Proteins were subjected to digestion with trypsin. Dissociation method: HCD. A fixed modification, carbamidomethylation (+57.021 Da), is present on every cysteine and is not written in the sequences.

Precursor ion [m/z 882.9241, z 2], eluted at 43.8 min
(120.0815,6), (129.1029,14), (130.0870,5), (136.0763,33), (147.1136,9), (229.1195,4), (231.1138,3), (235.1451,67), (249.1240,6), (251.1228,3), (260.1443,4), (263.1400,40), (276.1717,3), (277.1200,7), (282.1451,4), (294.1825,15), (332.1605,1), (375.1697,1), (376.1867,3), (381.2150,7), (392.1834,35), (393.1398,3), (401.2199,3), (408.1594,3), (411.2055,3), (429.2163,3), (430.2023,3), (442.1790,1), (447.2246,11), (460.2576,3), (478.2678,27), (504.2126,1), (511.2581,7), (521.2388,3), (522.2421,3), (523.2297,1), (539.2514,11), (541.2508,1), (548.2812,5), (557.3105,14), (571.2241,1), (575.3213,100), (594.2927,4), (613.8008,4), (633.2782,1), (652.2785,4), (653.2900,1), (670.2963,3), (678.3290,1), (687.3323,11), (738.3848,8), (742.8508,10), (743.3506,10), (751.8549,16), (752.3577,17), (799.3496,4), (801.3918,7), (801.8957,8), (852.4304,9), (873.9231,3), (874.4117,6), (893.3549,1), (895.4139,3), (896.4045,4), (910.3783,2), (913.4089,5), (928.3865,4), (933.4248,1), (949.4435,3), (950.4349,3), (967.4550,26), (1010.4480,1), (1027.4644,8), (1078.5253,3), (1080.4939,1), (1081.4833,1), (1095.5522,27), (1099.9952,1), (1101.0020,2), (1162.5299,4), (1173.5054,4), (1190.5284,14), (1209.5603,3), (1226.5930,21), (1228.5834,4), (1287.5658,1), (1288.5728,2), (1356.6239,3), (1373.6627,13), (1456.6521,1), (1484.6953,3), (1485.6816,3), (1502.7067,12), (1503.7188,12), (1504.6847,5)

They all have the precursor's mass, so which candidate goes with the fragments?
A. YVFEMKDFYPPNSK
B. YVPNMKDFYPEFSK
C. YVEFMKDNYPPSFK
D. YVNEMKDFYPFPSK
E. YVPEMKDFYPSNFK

The answer is C, YVEFMKDNYPPSFK. Tally of matched b and y ions: 15 for A, 6 for B, 25 for C, 11 for D and 8 for E.

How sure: 0.99
Assignments: [(120.08, "immonium F"), (129.10, "y1-H2O"), (130.09, "y1-NH3"), (136.08, "immonium Y"), (147.11, "y1"), (229.12, "VE internal"), (235.15, "a2"), (249.12, "EF-CO internal"), (260.14, "MK internal"), (263.14, "b2"), (276.17, "y2-H2O"), (277.12, "EF internal"), (282.15, "PPS internal"), (294.18, "y2"), (332.16, "PSF internal"), (375.17, "MKD internal"), (376.19, "VEF internal"), (381.22, "y3"), (392.18, "b3"), (393.14, "DNY internal"), (408.16, "EFM internal"), (429.22, "PPSF internal"), (460.26, "y4-H2O"), (478.27, "y4"), (511.26, "a4"), (521.24, "b4-H2O"), (522.24, "FMKD internal"), (539.25, "b4"), (548.28, "y9(2+)"), (557.31, "y5-H2O"), (575.32, "y5"), (613.80, "y10(2+)"), (652.28, "b5-H2O"), (670.30, "b5"), (678.33, "y11-H2O(2+)"), (687.33, "y11(2+)"), (738.38, "y6"), (742.85, "y12-H2O(2+)"), (743.35, "y12-H2O(2+) 13C"), (751.85, "y12(2+)"), (752.36, "y12(2+) 13C"), (801.39, "y13(2+)"), (801.90, "y13(2+) 13C"), (852.43, "y7"), (873.92, "p-H2O(2+)"), (874.41, "p-NH3(2+)"), (895.41, "b7-H2O"), (913.41, "b7"), (949.44, "y8-H2O"), (950.43, "y8-NH3"), (967.46, "y8"), (1027.46, "b8"), (1078.53, "y9-NH3"), (1095.55, "y9"), (1162.53, "a9"), (1173.51, "b9-NH3"), (1190.53, "b9"), (1209.56, "y10-NH3"), (1226.59, "y10"), (1287.57, "b10"), (1356.62, "y11-NH3"), (1373.66, "y11"), (1484.70, "y12-H2O"), (1485.68, "y12-NH3"), (1502.71, "y12"), (1503.72, "y12 13C")]